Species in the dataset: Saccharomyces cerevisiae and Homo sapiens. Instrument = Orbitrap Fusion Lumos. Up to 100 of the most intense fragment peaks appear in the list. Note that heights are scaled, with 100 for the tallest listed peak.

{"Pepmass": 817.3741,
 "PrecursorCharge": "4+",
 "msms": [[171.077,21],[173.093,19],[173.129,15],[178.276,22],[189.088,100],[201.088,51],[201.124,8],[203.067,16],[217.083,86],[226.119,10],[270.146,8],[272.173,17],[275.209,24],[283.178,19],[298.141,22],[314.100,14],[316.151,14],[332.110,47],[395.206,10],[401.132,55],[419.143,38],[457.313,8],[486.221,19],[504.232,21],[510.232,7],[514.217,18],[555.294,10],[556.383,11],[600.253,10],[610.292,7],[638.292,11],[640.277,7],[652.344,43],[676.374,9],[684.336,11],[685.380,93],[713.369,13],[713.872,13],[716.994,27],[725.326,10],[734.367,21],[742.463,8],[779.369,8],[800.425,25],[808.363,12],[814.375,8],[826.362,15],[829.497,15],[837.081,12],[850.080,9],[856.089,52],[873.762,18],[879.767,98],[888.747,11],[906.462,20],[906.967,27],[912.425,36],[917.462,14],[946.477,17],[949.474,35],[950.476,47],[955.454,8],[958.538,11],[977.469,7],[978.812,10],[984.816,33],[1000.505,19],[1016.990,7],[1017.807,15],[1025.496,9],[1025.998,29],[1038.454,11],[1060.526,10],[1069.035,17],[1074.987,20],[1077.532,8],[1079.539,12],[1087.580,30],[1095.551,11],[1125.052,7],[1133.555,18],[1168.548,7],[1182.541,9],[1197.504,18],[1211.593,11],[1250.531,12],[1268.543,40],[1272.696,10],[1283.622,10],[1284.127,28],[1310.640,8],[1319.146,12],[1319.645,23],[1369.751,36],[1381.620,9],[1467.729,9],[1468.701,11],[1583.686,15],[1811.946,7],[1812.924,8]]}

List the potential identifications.
SEDSIAGSGVEHSTPDTEPGKEESWVS[+79.9663]IKK (0.98)

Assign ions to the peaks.
275.209 -> y2 +KK | 555.294 -> y4 +S[+79.9663]I | 1467.729 -> y12 | 734.367 -> y12²⁺ | 955.454 -> y16²⁺ | 1182.541 -> y20²⁺ | 888.747 -> y24³⁺ | 912.425 -> y25³⁺ +A | 217.083 -> b2 +SE | 332.110 -> b3 +D | 419.143 -> b4 +S | 457.313 -> y4-H3PO4 | 556.383 -> y5-H3PO4 | 742.463 -> y6-H3PO4 | 829.497 -> y7-H3PO4 | 958.538 -> y8-H3PO4 | 1087.580 -> y9-H3PO4 | 1272.696 -> y11-H3PO4 | 1369.751 -> y12-H3PO4 | 685.380 -> y12-H3PO4²⁺ | 800.425 -> y14-H3PO4²⁺ | 906.462 -> y16-H3PO4²⁺ | 1000.505 -> y18-H3PO4²⁺ | 1069.035 -> y19-H3PO4²⁺ | 1133.555 -> y20-H3PO4²⁺ | 1211.593 -> y22-H3PO4²⁺ | 1283.622 -> y24-H3PO4²⁺ | 1319.146 -> y25-H3PO4²⁺ | 314.100 -> b3-H2O | 401.132 -> b4-H2O | 514.217 -> b5-H2O | 189.088 -> a2 | 173.129 -> int(SI-CO) | 201.124 -> int(SI) | 203.067 -> int(DS) | 283.178 -> int(PGK) | 298.141 -> int(DSI-H2O) | 316.151 -> int(DSI) | 906.967 -> y16-H3PO4²⁺+i | 1284.127 -> y24-H3PO4²⁺+i | 1319.645 -> y25-H3PO4²⁺+i

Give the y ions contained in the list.
y2, y4, y12, y16, y20, y24 and y25.